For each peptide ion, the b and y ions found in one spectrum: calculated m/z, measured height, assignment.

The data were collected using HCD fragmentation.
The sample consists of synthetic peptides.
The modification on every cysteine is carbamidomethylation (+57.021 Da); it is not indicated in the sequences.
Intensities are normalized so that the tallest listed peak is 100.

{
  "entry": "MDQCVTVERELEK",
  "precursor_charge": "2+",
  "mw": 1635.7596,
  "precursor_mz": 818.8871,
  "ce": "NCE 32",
  "moz": [147.113, 247.075, 276.155, 375.133, 389.239, 502.275, 518.282, 535.164, 551.809, 560.250, 624.771, 631.824, 634.232, 674.383, 681.313, 695.853, 735.280, 745.834, 753.367, 803.426, 902.494, 1003.542, 1102.610, 1119.492, 1248.535, 1262.641, 1361.619, 1390.699, 1490.661, 1505.726],
  "rel_int": [31, 18, 22, 37, 10, 1, 4, 25, 2, 2, 7, 10, 7, 21, 2, 37, 3, 2, 20, 32, 29, 100, 48, 2, 10, 43, 13, 5, 15, 4],
  "label": ["y1", "b2", "y2", "b3", "y3", "y8++", "y4", "b4", "y9++", "b9++", "b10++", "y10++", "b5", "y5", "b11++", "y11++", "b6", "b12++", "y12++", "y6", "y7", "y8", "y9", "b9", "b10", "y10", "b11", "y11", "b12", "y12"]
}

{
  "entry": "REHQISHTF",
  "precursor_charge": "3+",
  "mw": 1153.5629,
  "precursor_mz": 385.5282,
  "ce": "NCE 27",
  "moz": [166.086, 212.109, 267.134, 276.138, 286.151, 376.196, 423.210, 444.725, 491.225, 495.249, 551.268, 604.309, 664.353, 751.385],
  "rel_int": [100, 36, 35, 65, 32, 38, 97, 26, 23, 27, 22, 15, 23, 49],
  "label": ["y1", "b3++", "y2", "b4++", "b2", "b6++", "b3", "b7++", "y4", "b8++", "b4", "y5", "b5", "b6"]
}

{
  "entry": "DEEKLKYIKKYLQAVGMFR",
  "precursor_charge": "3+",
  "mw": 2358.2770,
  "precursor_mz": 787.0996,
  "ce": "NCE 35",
  "moz": [175.119, 245.077, 305.163, 322.187, 374.119, 453.228, 502.214, 510.249, 574.322, 606.832, 609.318, 615.298, 638.369, 670.879, 680.355, 719.901, 727.421, 743.393, 776.443, 808.413, 808.953, 840.472, 873.000, 875.991, 906.457, 921.497, 929.542, 993.590, 1019.541, 1084.561, 1147.636, 1212.656],
  "rel_int": [67, 80, 20, 10, 30, 7, 17, 60, 10, 23, 50, 43, 17, 23, 93, 17, 10, 13, 20, 100, 23, 7, 23, 7, 13, 70, 17, 3, 17, 67, 7, 20],
  "label": ["y1", "b2", "y5++", "y2", "b3", "y3", "b4", "y4", "b9++", "y10++", "y5", "b5", "b10++", "y11++", "y6", "b11++", "y12++", "b6", "b12++", "y7", "y13++", "b13++", "y14++", "b14++", "b7", "y8", "y15++", "y16++", "b8", "y9", "b9", "y10"]
}

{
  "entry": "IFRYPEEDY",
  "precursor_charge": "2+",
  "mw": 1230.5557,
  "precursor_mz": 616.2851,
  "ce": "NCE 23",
  "moz": [182.081, 261.160, 297.108, 339.192, 403.713, 417.261, 426.151, 468.235, 525.748, 555.193, 559.743, 580.324, 652.246, 677.377, 806.420, 815.309, 935.462, 971.411, 1050.489, 1118.479],
  "rel_int": [49, 11, 54, 1, 7, 18, 8, 11, 100, 3, 1, 29, 21, 4, 31, 15, 79, 34, 80, 24],
  "label": ["y1", "b2", "y2", "b5++", "b6++", "b3", "y3", "b7++", "b8++", "y4", "y8++", "b4", "y5", "b5", "b6", "y6", "b7", "y7", "b8", "y8"]
}

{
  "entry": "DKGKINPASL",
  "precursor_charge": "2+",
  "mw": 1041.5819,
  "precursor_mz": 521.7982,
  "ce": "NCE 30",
  "moz": [132.102, 219.134, 244.129, 301.151, 377.216, 387.224, 412.735, 429.246, 456.251, 464.285, 501.267, 542.330, 656.373, 742.446, 753.425, 799.467, 824.462, 911.495],
  "rel_int": [20, 95, 21, 4, 14, 37, 100, 10, 65, 22, 12, 17, 38, 3, 4, 58, 62, 16],
  "label": ["y1", "y2", "b2", "b3", "b7++", "y4", "b8++", "b4", "b9++", "y9++", "y5", "b5", "b6", "y7", "b7", "y8", "b8", "b9"]
}

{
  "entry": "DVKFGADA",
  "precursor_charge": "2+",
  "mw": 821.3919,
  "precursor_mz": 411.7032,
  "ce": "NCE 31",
  "moz": [205.082, 215.103, 333.140, 343.198, 480.209, 490.266, 547.287, 608.304, 618.325, 733.352],
  "rel_int": [52, 17, 5, 6, 14, 14, 14, 100, 18, 10],
  "label": ["y2", "b2", "y4", "b3", "y5", "b4", "b5", "y6", "b6", "b7"]
}

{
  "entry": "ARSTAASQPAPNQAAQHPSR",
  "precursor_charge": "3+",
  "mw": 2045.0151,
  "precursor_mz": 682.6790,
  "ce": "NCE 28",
  "moz": [248.635, 279.653, 323.169, 359.204, 387.199, 435.725, 471.244, 487.262, 496.263, 553.279, 558.299, 624.321, 637.323, 645.331, 676.339, 695.358, 766.395, 773.390, 844.417, 894.454, 941.480, 1008.497, 1105.550, 1176.587, 1273.640],
  "rel_int": [3, 4, 10, 25, 20, 30, 8, 3, 10, 100, 14, 4, 31, 9, 8, 13, 16, 89, 14, 8, 61, 3, 79, 3, 3],
  "label": ["y4++", "b6++", "b7++", "y3", "b8++", "b9++", "b10++", "b5", "y4", "y10++", "b6", "y5", "y12++", "b7", "b14++", "y6", "y7", "b8", "b17++", "y8", "b10", "y9", "y10", "y11", "y12"]
}

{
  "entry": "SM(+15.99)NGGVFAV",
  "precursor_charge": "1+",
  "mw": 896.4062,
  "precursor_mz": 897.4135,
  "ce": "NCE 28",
  "moz": [189.123, 235.075, 336.192, 349.118, 406.139, 463.161, 562.229, 663.346, 709.297, 780.334],
  "rel_int": [6, 35, 14, 20, 38, 30, 100, 11, 46, 46],
  "label": ["y2", "b2", "y3", "b3", "b4", "b5", "b6", "y7", "b7", "b8"]
}

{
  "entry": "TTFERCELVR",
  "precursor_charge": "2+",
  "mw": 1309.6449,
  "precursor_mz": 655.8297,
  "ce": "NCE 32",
  "moz": [175.119, 203.103, 274.187, 387.271, 416.727, 462.698, 481.248, 516.314, 519.240, 554.782, 605.306, 635.315, 676.345, 924.388, 1037.472, 1108.557, 1136.541],
  "rel_int": [100, 22, 9, 30, 46, 8, 7, 5, 5, 13, 8, 13, 26, 36, 29, 24, 33],
  "label": ["y1", "b2", "y2", "y3", "y6++", "b7++", "y7++", "y4", "b8++", "y8++", "y9++", "b5", "y5", "b7", "b8", "y8", "b9"]
}

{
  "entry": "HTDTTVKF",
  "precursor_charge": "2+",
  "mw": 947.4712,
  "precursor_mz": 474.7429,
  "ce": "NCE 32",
  "moz": [166.086, 239.114, 294.181, 354.141, 392.203, 393.250, 455.188, 494.297, 556.236, 595.345, 655.305, 710.372, 783.400, 811.420],
  "rel_int": [39, 56, 100, 21, 13, 8, 16, 3, 64, 8, 64, 11, 8, 20],
  "label": ["y1", "b2", "y2", "b3", "b7++", "y3", "b4", "y4", "b5", "y5", "b6", "y6", "b7", "y7"]
}

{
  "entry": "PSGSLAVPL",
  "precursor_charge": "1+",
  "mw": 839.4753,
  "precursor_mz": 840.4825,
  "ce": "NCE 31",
  "moz": [185.092, 229.155, 242.114, 329.146, 442.230, 513.267, 612.335, 709.388],
  "rel_int": [5, 8, 16, 25, 19, 100, 45, 7],
  "label": ["b2", "y2", "b3", "b4", "b5", "b6", "b7", "b8"]
}

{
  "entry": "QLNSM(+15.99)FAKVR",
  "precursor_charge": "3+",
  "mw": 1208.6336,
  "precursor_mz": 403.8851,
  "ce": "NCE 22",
  "moz": [175.119, 201.645, 237.163, 242.150, 274.187, 310.698, 384.215, 402.282, 427.731, 473.319, 484.753, 541.295, 620.388],
  "rel_int": [5, 2, 2, 3, 8, 10, 14, 11, 55, 9, 100, 17, 12],
  "label": ["y1", "y3++", "y4++", "b2", "y2", "y5++", "y6++", "y3", "y7++", "y4", "y8++", "y9++", "y5"]
}

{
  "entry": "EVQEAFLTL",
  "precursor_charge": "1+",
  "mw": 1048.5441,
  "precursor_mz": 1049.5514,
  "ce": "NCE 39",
  "moz": [132.102, 229.118, 233.150, 357.177, 486.219, 557.257, 704.325],
  "rel_int": [4, 29, 11, 100, 69, 29, 4],
  "label": ["y1", "b2", "y2", "b3", "b4", "b5", "b6"]
}